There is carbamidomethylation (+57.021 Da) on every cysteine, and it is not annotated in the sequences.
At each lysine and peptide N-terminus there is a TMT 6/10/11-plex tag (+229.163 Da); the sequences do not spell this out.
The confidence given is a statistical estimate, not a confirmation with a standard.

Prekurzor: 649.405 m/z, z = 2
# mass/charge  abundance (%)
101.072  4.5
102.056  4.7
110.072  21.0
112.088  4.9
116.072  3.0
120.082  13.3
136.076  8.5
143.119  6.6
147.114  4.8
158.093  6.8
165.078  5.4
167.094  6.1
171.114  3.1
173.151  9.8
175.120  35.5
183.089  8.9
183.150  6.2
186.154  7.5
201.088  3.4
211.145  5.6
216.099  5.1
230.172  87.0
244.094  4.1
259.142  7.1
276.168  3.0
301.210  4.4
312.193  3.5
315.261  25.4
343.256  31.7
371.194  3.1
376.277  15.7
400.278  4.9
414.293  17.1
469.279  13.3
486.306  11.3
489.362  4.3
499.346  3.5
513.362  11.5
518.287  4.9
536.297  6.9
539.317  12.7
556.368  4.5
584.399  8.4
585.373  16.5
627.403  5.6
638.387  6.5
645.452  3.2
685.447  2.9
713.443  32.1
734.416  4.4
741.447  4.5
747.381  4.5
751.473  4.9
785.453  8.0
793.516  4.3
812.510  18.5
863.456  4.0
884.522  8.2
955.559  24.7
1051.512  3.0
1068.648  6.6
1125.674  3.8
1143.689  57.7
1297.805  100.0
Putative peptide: IAVAEVPLTR, 99%
Modified residues: only the fixed ones
Formula: C56[13C]4H105N14[15N]O16
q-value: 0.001
From protein: Cyanophycin synthetase (cphA, Q0KDK0)
Observed mass: 1296.795 Da
Residues whose order the peaks leave open: P7-L8
Matched peaks: 102.056 (Imm-E); 112.088 (Imm-R-NH3); 158.093 (y1-NH3); 175.120 (y1); 230.172 (whole tag); 259.142 (y2-NH3); 276.168 (y2); 312.193 (int(PLT)); 315.261 (a1); 343.256 (b1); 371.194 (int(AVAE)); 414.293 (b2); 469.279 (y4-NH3); 486.306 (y4); 513.362 (b3); 584.399 (b4); 585.373 (y5); 685.447 (a5); 713.443 (b5); 785.453 (y7); 812.510 (b6); 884.522 (y8); 955.559 (y9); 1297.805 (prec)

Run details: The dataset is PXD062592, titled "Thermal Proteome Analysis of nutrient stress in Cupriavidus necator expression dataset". Sample organism: Cupriavidus necator H16. Conditions of this sample: strain: H16; material: cells. Digestion enzyme: trypsin. The mass spectrometer used for acquisition was Q Exactive. Peaks come from MaxQuant's processed lists, in which most multiply charged fragments are given as 1+.